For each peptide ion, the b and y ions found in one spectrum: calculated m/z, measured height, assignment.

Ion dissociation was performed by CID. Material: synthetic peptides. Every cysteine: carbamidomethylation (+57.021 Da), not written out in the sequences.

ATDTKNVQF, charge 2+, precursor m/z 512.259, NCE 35
166.09/320 <y_1>
173.09/84 <b_2>
259.13/4 <b_5^2>
288.12/20 <b_3>
294.14/150 <y_2>
316.16/1 <b_6^2>
365.69/51 <b_7^2>
389.17/144 <b_4>
393.21/12 <y_3>
426.22/26 <y_7^2>
429.72/999 <b_8^2>
476.74/57 <y_8^2>
507.26/1 <y_4>
517.26/11 <b_5>
631.30/20 <b_6>
635.35/65 <y_5>
730.37/281 <b_7>
736.40/86 <y_6>
851.43/325 <y_7>
858.43/658 <b_8>
952.47/2 <y_8>

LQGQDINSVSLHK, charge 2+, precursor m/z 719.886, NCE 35
242.15/559 <b_2>
284.17/114 <y_2>
299.17/125 <b_3>
397.26/316 <y_3>
427.23/117 <b_4>
449.26/108 <y_8^2>
484.29/810 <y_4>
542.26/434 <b_5>
583.36/140 <y_5>
646.83/277 <b_12^2>
655.34/744 <b_6>
663.34/240 <y_12^2>
670.39/453 <y_6>
769.38/55 <b_7>
784.43/614 <y_7>
897.52/396 <y_8>
955.48/166 <b_9>
1012.54/408 <y_9>
1042.52/38 <b_10>
1140.60/95 <y_10>
1155.60/131 <b_11>
1197.62/999 <y_11>
1292.66/267 <b_12>

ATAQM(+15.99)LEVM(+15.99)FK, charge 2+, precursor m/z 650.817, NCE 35
244.13/11 <b_3>
294.18/181 <y_2>
335.17/2 <y_5^2>
372.19/79 <b_4>
441.22/740 <y_3>
465.23/35 <y_7^2>
519.22/134 <b_5>
529.26/358 <y_8^2>
540.29/661 <y_4>
564.78/999 <y_9^2>
615.30/209 <y_10^2>
632.31/380 <b_6>
669.33/523 <y_5>
761.35/200 <b_7>
782.41/520 <y_6>
860.42/280 <b_8>
929.45/587 <y_7>
1007.45/184 <b_9>
1057.51/137 <y_8>
1128.54/106 <y_9>
1154.52/148 <b_10>

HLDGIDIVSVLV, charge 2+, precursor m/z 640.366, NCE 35
231.17/56 <y_2>
251.15/1 <b_2>
326.16/1 <b_6^2>
330.24/5 <y_3>
366.18/2 <b_3>
382.70/4 <b_7^2>
417.27/36 <y_4>
423.20/1 <b_4>
432.23/13 <b_8^2>
475.75/11 <b_9^2>
516.34/591 <y_5>
525.28/145 <b_10^2>
536.28/13 <b_5>
581.83/999 <b_11^2>
629.42/2 <y_6>
651.31/4 <b_6>
744.45/7 <y_7>
764.39/41 <b_7>
857.53/1 <y_8>
863.46/85 <b_8>
914.56/1 <y_9>
950.49/22 <b_9>
1029.58/1 <y_10>
1049.56/247 <b_10>
1162.65/11 <b_11>

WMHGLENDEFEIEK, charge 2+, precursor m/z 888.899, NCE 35
276.16/16 <y_2>
318.13/1 <b_2>
389.24/35 <y_3>
455.19/51 <b_3>
455.21/51 <y_7^2>
492.21/3 <b_8^2>
512.21/13 <b_4>
512.24/13 <y_8^2>
518.28/15 <y_4>
576.76/3 <y_9^2>
625.29/45 <b_5>
630.26/4 <b_10^2>
633.30/3 <y_10^2>
665.35/29 <y_5>
694.78/13 <b_11^2>
730.34/999 <y_12^2>
751.32/7 <b_12^2>
754.33/51 <b_6>
794.39/52 <y_6>
795.86/50 <y_13^2>
868.38/13 <b_7>
909.42/15 <y_7>
983.40/40 <b_8>
1023.46/60 <y_8>
1112.45/28 <b_9>
1152.51/94 <y_9>
1259.52/19 <b_10>
1265.59/47 <y_10>
1322.61/211 <y_11>
1388.56/44 <b_11>
1459.67/32 <y_12>
1501.64/51 <b_12>
1630.68/30 <b_13>

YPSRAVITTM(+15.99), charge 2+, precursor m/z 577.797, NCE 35
166.05/129 <y_1>
261.12/22 <b_2>
267.10/253 <y_2>
288.15/4 <b_5^2>
348.16/6 <b_3>
368.15/371 <y_3>
394.23/9 <b_7^2>
444.75/3 <b_8^2>
447.74/9 <y_8^2>
481.23/296 <y_4>
495.27/81 <b_9^2>
496.27/113 <y_9^2>
504.26/65 <b_4>
651.34/45 <y_6>
674.36/458 <b_6>
787.45/999 <b_7>
807.44/7 <y_7>
888.49/317 <b_8>
894.47/73 <y_8>
989.54/497 <b_9>
991.52/24 <y_9>

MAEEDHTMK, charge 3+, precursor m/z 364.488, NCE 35
147.11/15 <y_1>
190.10/2 <y_3^2>
203.08/69 <b_2>
258.63/26 <y_4^2>
278.15/6 <y_2>
316.15/65 <y_5^2>
332.13/9 <b_3>
357.13/8 <b_6^2>
379.20/18 <y_3>
380.67/23 <y_6^2>
407.66/2 <b_7^2>
445.19/297 <y_7^2>
461.17/21 <b_4>
473.18/17 <b_8^2>
480.71/999 <y_8^2>
516.26/3 <y_4>
576.20/6 <b_5>
631.29/10 <y_5>
760.33/16 <y_6>
814.30/9 <b_7>

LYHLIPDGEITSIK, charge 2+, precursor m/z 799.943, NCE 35
260.20/1 <y_2>
277.15/1 <b_2>
347.23/7 <y_3>
374.22/1 <y_7^2>
414.21/154 <b_3>
448.28/9 <y_4>
455.25/1 <b_8^2>
480.26/2 <y_9^2>
519.77/4 <b_9^2>
527.30/238 <b_4>
536.80/1 <y_10^2>
561.36/12 <y_5>
576.31/4 <b_10^2>
593.34/1 <y_11^2>
626.83/4 <b_11^2>
640.38/489 <b_5>
661.87/292 <y_12^2>
670.35/5 <b_12^2>
690.40/9 <y_6>
737.43/9 <b_6>
743.40/16 <y_13^2>
747.42/49 <y_7>
852.46/16 <b_7>
862.45/16 <y_8>
909.48/3 <b_8>
959.50/999 <y_9>
1038.53/9 <b_9>
1072.59/255 <y_10>
1151.61/8 <b_10>
1185.67/120 <y_11>
1252.66/2 <b_11>
1322.73/11 <y_12>
1339.69/3 <b_12>
1452.77/7 <b_13>
1485.79/1 <y_13>

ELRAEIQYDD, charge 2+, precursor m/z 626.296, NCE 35
243.13/28 <b_2>
249.07/247 <y_2>
300.16/2 <b_5^2>
399.24/104 <b_3>
412.14/594 <y_3>
420.73/107 <b_7^2>
470.27/67 <b_4>
502.26/205 <b_8^2>
505.23/69 <y_8^2>
540.19/414 <y_4>
559.78/911 <b_9^2>
599.31/203 <b_5>
653.28/117 <y_5>
712.40/545 <b_6>
782.32/17 <y_6>
840.46/999 <b_7>
853.36/74 <y_7>
1003.52/488 <b_8>
1009.46/63 <y_8>
1118.55/11 <b_9>
1122.54/3 <y_9>

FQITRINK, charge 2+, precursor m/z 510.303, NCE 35
147.11/14 <y_1>
261.16/61 <y_2>
276.13/569 <b_2>
372.74/28 <y_6^2>
374.24/42 <y_3>
380.23/7 <b_6^2>
389.22/62 <b_3>
436.77/116 <y_7^2>
437.25/39 <b_7^2>
490.27/22 <b_4>
530.34/63 <y_4>
631.39/386 <y_5>
646.37/75 <b_5>
744.47/999 <y_6>
759.45/136 <b_6>
872.53/17 <y_7>
873.49/168 <b_7>

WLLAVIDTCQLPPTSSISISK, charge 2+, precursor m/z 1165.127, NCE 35
347.23/3 <y_3>
413.25/4 <b_3>
434.26/25 <y_4>
484.29/8 <b_4>
508.78/3 <y_10^2>
547.34/7 <y_5>
565.33/4 <y_11^2>
583.36/38 <b_5>
629.36/3 <y_12^2>
634.38/25 <y_6>
696.44/30 <b_6>
709.37/6 <y_13^2>
721.41/27 <y_7>
811.47/19 <b_7>
817.41/8 <y_15^2>
822.46/7 <y_8>
873.95/5 <y_16^2>
912.52/19 <b_8>
919.51/33 <y_9>
923.48/8 <y_17^2>
1015.55/45 <y_19^2>
1016.56/999 <y_10>
1072.55/23 <b_9>
1129.65/94 <y_11>
1200.61/118 <b_10>
1257.70/24 <y_12>
1313.69/398 <b_11>
1410.74/13 <b_12>
1417.74/48 <y_13>
1507.80/11 <b_13>
1518.78/47 <y_14>
1608.85/22 <b_14>
1633.81/90 <y_15>
1695.88/19 <b_15>
1746.89/54 <y_16>
1782.91/9 <b_16>
1845.96/17 <y_17>
1895.99/30 <b_17>
1917.00/7 <y_18>
1983.03/9 <b_18>

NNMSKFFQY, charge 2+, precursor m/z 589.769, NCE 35
182.08/264 <y_1>
229.09/437 <b_2>
310.14/262 <y_2>
360.13/567 <b_3>
410.21/3 <y_6^2>
435.20/126 <b_7^2>
447.17/209 <b_4>
457.21/247 <y_3>
475.73/72 <y_7^2>
499.23/782 <b_8^2>
532.75/96 <y_8^2>
575.26/198 <b_5>
604.28/186 <y_4>
722.33/231 <b_6>
732.37/184 <y_5>
819.40/999 <y_6>
869.40/659 <b_7>
950.44/591 <y_7>
997.46/665 <b_8>
1064.49/6 <y_8>